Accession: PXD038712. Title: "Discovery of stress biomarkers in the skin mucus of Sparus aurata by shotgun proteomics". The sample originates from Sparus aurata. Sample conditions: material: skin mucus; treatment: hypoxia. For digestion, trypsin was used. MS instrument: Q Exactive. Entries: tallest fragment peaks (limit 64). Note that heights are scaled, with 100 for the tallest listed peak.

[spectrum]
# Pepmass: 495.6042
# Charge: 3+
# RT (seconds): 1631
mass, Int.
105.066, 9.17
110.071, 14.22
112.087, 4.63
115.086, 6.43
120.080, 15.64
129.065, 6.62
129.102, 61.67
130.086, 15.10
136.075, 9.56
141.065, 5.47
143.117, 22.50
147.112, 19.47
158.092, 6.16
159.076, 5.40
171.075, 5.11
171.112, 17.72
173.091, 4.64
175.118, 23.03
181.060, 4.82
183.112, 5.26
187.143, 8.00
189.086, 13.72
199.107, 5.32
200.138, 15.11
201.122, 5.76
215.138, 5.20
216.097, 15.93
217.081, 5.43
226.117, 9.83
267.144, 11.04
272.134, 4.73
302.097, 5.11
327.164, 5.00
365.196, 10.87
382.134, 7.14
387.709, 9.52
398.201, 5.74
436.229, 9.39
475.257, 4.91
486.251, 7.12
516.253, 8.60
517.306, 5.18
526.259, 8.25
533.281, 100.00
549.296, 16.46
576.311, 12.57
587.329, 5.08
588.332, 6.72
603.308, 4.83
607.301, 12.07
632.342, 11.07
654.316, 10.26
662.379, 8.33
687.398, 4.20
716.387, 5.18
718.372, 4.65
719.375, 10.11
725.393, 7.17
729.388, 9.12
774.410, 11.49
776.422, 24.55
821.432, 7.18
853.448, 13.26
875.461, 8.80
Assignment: AKPQTAQQVPFNR (0.98)
PTMs: none | Formula: C65H105N21O19 | Mass error: +0.8 ppm | Bonds covered: 6 of 12 | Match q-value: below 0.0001 | From protein: DNA repair protein XRCC1 (xrcc1, A0A671Y943) | Location: 321-333 | Species: Sparus aurata | Observed mass: 1483.791 Da | Residues the ladder does not order: A1-K2, P3-Q7, F11-N12
Ion assignments: 533.281 y4; 175.118 y1; 120.080 imm. F; 200.138 b2; 853.448 b8; 632.342 y5; 267.144 y4++; 654.316 int. PQTAQQ; 436.229 y3; 516.253 y4-NH3; 526.259 int. PQTAQ; 725.393 b7; 158.092 y1-NH3; 398.201 int. PQTA; 183.112 b2-NH3; 327.164 int. PQT; 272.134 y2-NH3; 112.087 imm. R-NH3